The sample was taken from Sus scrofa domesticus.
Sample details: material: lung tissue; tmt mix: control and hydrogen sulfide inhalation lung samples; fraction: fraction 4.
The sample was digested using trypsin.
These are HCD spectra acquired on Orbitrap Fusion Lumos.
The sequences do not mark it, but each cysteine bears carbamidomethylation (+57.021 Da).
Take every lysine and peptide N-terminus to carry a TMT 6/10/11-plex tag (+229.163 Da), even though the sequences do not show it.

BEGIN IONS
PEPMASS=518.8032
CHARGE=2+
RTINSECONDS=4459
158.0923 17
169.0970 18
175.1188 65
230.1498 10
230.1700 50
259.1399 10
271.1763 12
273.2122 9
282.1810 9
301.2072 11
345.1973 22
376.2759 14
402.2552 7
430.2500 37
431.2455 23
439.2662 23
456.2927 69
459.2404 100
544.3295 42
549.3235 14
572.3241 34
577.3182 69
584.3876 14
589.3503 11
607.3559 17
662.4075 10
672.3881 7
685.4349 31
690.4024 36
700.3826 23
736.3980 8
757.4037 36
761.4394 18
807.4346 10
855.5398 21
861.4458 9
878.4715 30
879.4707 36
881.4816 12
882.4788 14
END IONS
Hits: {"AEFIATR": "99%"}
Modified residues: only the fixed ones
Chemical formula: C44[13C]4H78N11[15N]O13
Matched intensity: 39%
Backbone bonds with an ion: 6 of 6
Measured neutral mass: 1035.592 Da
Fragment ions:
b3: 577.3182
y1: 175.1188
intact tag: 230.1700
b2: 430.2500
b4: 690.4024
b5: 761.4394
y1-NH3: 158.0923
y5: 607.3559
a3: 549.3235
y5-H2O: 589.3503
b1: 301.2072
y2-NH3: 259.1399
a4: 662.4075
a1: 273.2122
y6: 736.3980
a2: 402.2552
b4-H2O: 672.3881